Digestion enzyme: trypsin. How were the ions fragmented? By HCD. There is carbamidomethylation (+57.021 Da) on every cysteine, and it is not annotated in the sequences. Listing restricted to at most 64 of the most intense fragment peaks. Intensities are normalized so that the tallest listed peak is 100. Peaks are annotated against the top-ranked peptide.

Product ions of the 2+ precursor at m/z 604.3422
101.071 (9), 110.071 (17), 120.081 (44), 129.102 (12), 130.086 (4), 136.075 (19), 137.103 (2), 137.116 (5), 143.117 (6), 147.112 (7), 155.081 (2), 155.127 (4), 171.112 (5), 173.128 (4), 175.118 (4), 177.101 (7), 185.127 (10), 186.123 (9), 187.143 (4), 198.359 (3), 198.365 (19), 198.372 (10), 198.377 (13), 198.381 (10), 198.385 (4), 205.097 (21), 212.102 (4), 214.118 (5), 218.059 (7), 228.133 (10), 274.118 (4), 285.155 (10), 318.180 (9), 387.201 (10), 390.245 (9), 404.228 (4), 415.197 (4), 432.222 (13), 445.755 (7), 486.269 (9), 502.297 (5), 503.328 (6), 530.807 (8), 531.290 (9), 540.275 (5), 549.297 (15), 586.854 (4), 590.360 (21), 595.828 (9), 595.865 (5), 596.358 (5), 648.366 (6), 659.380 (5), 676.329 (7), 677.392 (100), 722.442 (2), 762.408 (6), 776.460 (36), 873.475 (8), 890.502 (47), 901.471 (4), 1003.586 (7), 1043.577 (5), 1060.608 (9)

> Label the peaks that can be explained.
147.112 -> y1; 390.245 -> y3; 503.328 -> y4; 590.360 -> y5; 677.392 -> y6; 776.460 -> y7; 890.502 -> y8; 445.755 -> y8++; 1003.586 -> y9; 502.297 -> y9++; 1060.608 -> y10; 530.807 -> y10++; 205.097 -> b2; 318.180 -> b3; 432.222 -> b4; 531.290 -> b5; 129.102 -> y1-H2O; 130.086 -> y1-NH3; 659.380 -> y6-H2O; 873.475 -> y8-NH3; 415.197 -> b4-NH3; 177.101 -> a2; 404.228 -> a4; 595.828 -> precursor-NH3++; 143.117 -> int(GL-CO); 171.112 -> int(GL); 186.123 -> int(NV-CO); 214.118 -> int(NV); 228.133 -> int(LN); 285.155 -> int(GLN); 120.081 -> immonium F

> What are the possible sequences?
1) FGLNVSSISRK: firm, 99%

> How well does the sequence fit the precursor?
The deviation from the calculated m/z of 604.3433 is -1.8 ppm.

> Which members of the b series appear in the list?
b2, b3, b4 and b5.